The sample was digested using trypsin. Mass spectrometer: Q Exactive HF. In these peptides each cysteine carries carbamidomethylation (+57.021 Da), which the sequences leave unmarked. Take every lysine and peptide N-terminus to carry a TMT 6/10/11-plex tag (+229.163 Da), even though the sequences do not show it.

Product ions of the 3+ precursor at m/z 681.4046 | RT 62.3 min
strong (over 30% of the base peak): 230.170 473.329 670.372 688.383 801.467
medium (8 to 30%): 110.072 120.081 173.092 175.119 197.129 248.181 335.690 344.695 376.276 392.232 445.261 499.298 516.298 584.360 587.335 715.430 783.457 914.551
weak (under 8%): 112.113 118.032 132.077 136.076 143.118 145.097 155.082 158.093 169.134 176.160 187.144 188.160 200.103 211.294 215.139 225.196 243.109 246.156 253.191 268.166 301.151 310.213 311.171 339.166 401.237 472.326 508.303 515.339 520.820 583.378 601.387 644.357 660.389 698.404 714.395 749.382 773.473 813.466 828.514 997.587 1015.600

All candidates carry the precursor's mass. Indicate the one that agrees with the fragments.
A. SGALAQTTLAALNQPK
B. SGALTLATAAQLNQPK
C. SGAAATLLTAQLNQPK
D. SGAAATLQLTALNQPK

Selected: C, SGAAATLLTAQLNQPK.

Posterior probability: 99%
Fragment assignments: 145.097 int. AT-28, 155.082 int. AT-18, 173.092 int. AT, 187.144 int. TL-28, 197.129 int. TL-18, 200.103 int. AQ, 215.139 int. TL, 230.170 whole tag, 243.109 int. NQ, 301.151 int. TAQ, 376.276 y1, 445.261 b3, 473.329 y2, 516.298 b4, 583.378 y3-18, 584.360 y3-17, 587.335 b5, 601.387 y3, 660.389 a6, 670.372 b6-18, 688.383 b6, 698.404 y4-17, 715.430 y4, 773.473 a7, 783.457 b7-18, 801.467 b7, 828.514 y5, 914.551 b8, 997.587 b9-18, 1015.600 b9